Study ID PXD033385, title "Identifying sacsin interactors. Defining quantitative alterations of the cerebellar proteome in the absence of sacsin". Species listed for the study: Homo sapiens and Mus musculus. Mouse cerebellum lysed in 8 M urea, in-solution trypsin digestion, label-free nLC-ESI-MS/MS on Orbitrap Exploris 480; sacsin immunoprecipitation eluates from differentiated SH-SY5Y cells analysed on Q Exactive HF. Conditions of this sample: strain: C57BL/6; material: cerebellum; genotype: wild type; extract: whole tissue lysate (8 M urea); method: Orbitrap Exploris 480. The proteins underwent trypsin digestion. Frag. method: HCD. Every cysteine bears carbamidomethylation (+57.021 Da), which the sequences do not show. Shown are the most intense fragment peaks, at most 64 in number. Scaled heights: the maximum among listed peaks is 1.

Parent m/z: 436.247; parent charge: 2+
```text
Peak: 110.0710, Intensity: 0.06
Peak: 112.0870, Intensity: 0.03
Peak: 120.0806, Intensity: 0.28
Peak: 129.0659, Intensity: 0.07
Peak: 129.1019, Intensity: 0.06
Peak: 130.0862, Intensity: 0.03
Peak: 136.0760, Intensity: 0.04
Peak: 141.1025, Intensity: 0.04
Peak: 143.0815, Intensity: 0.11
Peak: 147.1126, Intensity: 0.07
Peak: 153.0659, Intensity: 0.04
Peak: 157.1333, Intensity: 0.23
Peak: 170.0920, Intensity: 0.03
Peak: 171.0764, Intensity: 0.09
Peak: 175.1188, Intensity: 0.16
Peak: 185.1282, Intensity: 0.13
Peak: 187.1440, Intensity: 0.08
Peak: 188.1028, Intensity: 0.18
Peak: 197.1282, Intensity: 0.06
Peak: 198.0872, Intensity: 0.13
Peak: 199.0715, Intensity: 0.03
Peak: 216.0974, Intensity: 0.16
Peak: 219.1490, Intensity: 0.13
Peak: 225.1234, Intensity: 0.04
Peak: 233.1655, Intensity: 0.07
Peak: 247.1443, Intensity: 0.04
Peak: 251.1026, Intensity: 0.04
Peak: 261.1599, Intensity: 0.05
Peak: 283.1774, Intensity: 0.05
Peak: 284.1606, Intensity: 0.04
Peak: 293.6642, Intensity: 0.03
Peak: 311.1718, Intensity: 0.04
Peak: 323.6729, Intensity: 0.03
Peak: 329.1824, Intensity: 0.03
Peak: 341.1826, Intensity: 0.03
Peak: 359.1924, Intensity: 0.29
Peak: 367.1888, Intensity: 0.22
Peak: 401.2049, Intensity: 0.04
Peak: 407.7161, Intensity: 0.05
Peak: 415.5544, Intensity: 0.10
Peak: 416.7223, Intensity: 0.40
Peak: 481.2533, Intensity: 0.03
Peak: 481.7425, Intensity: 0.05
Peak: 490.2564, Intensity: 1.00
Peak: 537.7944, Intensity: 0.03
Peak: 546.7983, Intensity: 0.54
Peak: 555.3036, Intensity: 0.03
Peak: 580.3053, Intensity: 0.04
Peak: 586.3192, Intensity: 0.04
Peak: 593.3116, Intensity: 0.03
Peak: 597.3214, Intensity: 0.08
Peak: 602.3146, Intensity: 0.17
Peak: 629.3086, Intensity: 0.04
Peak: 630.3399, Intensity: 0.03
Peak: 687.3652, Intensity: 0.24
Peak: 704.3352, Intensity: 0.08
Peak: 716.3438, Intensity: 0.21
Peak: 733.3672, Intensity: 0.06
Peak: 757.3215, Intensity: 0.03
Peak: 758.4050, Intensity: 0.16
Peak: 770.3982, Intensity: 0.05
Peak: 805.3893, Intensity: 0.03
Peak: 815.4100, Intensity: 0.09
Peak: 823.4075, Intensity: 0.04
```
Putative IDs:
1. LAGSALPDK - almost certain, 99%
Mods: none; Formula: C38H66N10O13; Monoisotopic mass: 870.4811 Da; Matched intensity: 19%; Organism: Mus musculus; Residues the ladder does not order: A5-L6, P7-D8
Explained peaks: y1+ = 147.1126, y3+ = 359.1924, y6+ = 630.3399, y7+ = 687.3652, y8+ = 758.4050, b2+ = 185.1282, b4+ = 329.1824, y1-H2O+ = 129.1019, y1-NH3+ = 130.0862, y3-H2O+ = 341.1826, b4-H2O+ = 311.1718, a2+ = 157.1333